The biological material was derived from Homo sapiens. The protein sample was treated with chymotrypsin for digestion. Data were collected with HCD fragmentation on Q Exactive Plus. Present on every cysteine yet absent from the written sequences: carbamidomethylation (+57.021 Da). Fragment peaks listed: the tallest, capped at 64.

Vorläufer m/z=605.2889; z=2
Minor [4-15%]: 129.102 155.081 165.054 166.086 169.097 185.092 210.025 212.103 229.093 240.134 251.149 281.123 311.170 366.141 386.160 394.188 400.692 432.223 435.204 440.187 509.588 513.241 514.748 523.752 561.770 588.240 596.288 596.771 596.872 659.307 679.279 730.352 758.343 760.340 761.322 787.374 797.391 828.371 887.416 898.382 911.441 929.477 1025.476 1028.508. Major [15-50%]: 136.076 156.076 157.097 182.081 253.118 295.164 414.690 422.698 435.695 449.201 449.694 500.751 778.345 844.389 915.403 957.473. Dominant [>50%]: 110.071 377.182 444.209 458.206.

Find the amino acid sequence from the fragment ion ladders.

The 2+ precursor at m/z 605.2889 corresponds to a neutral mass of 1208.563 Da.

y ions read from the C-terminal end; the starting point is water plus a proton (19.018):
y1 182.081: +163.063 = Y
y2 295.164: +113.083 = L/I
y3 432.223: +137.059 = H
y ion 797.391: +365.168 = a gap, left open
y ion 911.441: +114.050 = N
y ion 1025.476: +114.035 = N
Last y -> MH+ (whole peptide): 184.09 = tentatively P + S, order unknown

b ladder as read from the N-terminus, with a proton (1.007) as the base:
b2 185.092: +184.085 = tentatively P + S, order unknown
b ion 679.279: +494.187 = a gap, left open
b ion 778.345: +99.066 = V
b ion 915.403: +137.058 = H
(MH+ - H2O) less the final b ion: 276.16 = tentatively L/I + Y, order unknown

Given the precursor mass, the b ion at 679.279 and the y ion at 797.391 break bonds that are 266.09 apart: tentatively E + H, order unknown

What the steps support is (184.085 Da)NN(266.09 Da)VHLY; they leave the rest open. Read L as L or I.

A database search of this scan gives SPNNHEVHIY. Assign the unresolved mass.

Gap 184.085 -> SP (184.085)
Gap 266.09 -> HE (266.102)
Calculated mass 1208.557 Da; observed 1208.563 Da.

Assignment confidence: 0.90
Explained peaks: 182.08 -> y1; 295.16 -> y2; 432.22 -> y3; 797.39 -> y6; 911.44 -> y7; 1025.48 -> y8; 513.24 -> y8^2+; 561.77 -> y9^2+; 185.09 -> b2; 679.28 -> b6; 778.35 -> b7; 915.40 -> b8; 458.21 -> b8^2+; 514.75 -> b9^2+; 281.12 -> b3-18; 760.34 -> b7-18; 761.32 -> b7-17; 898.38 -> b8-17; 449.20 -> b8-18^2+; 449.69 -> b8-17^2+; 157.10 -> a2; 887.42 -> a8; 596.77 -> precursor-17^2+; 212.10 -> int. PN; 229.09 -> int. NN; 251.15 -> int. HI; 110.07 -> immonium H; 136.08 -> immonium Y